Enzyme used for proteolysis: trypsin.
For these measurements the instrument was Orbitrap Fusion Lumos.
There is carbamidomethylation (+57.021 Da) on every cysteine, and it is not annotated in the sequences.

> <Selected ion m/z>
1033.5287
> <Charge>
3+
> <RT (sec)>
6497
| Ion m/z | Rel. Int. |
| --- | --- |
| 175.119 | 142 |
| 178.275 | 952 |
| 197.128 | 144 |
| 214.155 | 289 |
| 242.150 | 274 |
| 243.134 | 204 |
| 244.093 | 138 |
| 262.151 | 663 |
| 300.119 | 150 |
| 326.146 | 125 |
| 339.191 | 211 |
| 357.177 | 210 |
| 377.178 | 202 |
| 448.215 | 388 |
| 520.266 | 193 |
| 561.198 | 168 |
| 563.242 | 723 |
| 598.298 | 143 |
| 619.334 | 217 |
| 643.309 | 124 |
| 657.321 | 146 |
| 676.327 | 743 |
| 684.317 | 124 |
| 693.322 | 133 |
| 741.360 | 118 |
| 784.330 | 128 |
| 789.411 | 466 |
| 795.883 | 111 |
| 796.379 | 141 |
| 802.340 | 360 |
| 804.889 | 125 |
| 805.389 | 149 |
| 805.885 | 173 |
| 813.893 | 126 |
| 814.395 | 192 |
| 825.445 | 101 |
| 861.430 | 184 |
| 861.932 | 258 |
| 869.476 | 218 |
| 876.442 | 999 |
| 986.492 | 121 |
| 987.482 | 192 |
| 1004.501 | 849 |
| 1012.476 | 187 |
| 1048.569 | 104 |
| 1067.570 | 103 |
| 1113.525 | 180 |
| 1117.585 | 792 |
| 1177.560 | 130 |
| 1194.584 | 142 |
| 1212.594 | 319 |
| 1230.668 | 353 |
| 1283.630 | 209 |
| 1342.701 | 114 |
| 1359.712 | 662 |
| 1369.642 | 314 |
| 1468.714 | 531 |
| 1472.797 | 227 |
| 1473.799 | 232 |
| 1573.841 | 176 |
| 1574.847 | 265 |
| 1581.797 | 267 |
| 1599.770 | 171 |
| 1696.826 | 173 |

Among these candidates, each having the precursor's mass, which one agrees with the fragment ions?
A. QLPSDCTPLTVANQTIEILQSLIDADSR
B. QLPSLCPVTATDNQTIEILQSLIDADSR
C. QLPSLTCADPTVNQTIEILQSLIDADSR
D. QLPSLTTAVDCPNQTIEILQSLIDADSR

Answer: A

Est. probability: 98%
Ions assigned:
876.442 → y8
1004.501 → y9
1117.585 → y10
676.327 → y6
563.242 → y5
262.151 → y2
1359.712 → y12
789.411 → y7
448.215 → y4
802.340 → b7
1230.668 → y11
1212.594 → b11
214.155 → a2
242.150 → b2
1574.847 → y14 M+1
1473.799 → y13 M+1
1472.797 → y13
1283.630 → b12
243.134 → int IE
377.178 → y3
987.482 → y9-NH3
1012.476 → b9
1113.525 → b10
1573.841 → y14
561.198 → int PSDCT
300.119 → int PSD
1194.584 → b11-H2O
175.119 → y1
784.330 → b7-H2O
986.492 → y9-H2O